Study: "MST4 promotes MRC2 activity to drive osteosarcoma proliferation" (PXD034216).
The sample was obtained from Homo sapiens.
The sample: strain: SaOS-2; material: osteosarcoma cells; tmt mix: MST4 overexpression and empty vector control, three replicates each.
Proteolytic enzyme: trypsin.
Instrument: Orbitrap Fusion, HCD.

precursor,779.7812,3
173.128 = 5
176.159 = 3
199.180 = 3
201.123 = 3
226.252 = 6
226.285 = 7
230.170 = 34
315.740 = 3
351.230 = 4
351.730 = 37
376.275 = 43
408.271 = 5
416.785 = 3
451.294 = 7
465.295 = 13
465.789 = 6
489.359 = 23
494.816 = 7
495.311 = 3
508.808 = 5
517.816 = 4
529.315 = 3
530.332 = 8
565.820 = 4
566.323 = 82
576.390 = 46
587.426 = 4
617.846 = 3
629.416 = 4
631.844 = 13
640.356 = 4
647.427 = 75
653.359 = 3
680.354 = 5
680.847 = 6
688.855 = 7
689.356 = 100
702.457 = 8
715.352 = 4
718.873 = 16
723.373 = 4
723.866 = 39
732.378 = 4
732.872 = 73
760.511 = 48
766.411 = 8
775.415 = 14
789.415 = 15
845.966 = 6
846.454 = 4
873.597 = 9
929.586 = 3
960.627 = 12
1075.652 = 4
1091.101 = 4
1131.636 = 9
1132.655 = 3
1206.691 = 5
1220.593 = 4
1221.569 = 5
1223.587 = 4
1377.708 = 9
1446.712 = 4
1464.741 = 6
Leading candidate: [+229.1629]-K[+229.1629]DLNSDMDSILASLK[+229.1629] - almost certain
Theoretical neutral mass: 2336.3230 Da
Precursor mass error: -0.5 ppm
Share of listed intensity explained: 82%
Cleavages seen: 14 of 14
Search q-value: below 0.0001
Neutral mass: 2336.322 Da
Identified fragments:
- 689.356: b8++
- 566.323: b6++
- 647.427: y4+
- 732.872: b9++
- 760.511: y5+
- 576.390: y3+
- 376.275: y1+
- 723.866: b9-H2O++
- 351.730: b2++
- 230.170: cleaved tag
- 489.359: y2+
- 789.415: b10++
- 631.844: b7++
- 465.295: b4++
- 960.627: y7+
- 1131.636: b6+
- 873.597: y6+
- 1377.708: b8+
- 702.457: b2+
- 1464.741: b9+
- 680.847: b8-NH3++
- 408.271: b3++
- 1206.691: y9+
- 173.128: internal SI-CO
- 508.808: b5++
- 680.354: b8-H2O++
- 1075.652: y8+
- 587.426: b1+
- 629.416: y4-H2O+
- 1446.712: b9-H2O+
- 929.586: b4+
- 201.123: internal SI